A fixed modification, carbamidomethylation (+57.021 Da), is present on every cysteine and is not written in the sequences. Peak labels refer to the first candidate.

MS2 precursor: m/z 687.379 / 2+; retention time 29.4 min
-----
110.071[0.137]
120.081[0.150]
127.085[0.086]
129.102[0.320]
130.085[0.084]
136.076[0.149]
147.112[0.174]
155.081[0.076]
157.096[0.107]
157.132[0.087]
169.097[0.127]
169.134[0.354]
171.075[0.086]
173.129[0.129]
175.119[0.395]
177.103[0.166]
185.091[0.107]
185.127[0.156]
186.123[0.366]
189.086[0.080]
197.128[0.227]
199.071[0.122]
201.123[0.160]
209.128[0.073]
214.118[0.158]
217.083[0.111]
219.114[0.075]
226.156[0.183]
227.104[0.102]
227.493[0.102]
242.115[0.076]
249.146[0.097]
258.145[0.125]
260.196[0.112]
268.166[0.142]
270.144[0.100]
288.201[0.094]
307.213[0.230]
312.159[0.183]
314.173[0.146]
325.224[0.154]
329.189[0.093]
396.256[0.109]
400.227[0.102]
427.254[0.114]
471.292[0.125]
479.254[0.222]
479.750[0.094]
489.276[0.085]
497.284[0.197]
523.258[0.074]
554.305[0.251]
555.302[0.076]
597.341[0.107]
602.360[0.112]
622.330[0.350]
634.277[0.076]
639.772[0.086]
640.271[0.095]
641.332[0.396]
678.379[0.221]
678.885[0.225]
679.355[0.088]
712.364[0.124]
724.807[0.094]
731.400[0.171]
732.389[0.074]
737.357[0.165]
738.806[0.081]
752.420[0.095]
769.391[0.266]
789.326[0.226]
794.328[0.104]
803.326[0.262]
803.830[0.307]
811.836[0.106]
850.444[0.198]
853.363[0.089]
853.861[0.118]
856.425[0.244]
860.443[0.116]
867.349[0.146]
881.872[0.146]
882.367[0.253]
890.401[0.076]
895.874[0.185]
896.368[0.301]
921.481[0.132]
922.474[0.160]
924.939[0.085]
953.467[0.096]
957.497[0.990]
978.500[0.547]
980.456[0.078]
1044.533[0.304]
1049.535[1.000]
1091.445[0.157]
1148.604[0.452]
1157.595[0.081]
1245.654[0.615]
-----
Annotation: 175.119 (y1 +R); 523.258 (y4 +SFN); 622.330 (y5 +V); 737.357 (y6 +D); 850.444 (y7 +L); 921.481 (y8 +A); 978.500 (y9 +G); 1049.535 (y10 +A); 1148.604 (y11 +V); 1245.654 (y12 +P); 226.156 (b2 +KP); 325.224 (b3 +V); 396.256 (b4 +A); 752.420 (b8); 209.128 (b2-NH3); 307.213 (b3-H2O); 678.379 (p-H2O²⁺); 268.166 (int PVA); 120.081 (F immonium); 678.885 (p-H2O²⁺ M+1)
Putative peptide: KPVAGALDVSFNR
Confidence in the match: confident, 99%
Modified residues: none | Taxon: Bos taurus

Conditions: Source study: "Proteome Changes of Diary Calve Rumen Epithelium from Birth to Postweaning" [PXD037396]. The sample under study is from Bos taurus. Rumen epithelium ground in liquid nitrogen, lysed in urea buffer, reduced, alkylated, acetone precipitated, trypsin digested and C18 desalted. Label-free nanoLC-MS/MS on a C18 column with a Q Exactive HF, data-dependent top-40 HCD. Protease used: trypsin. The instrument was Q Exactive HF, and the fragmentation method was HCD.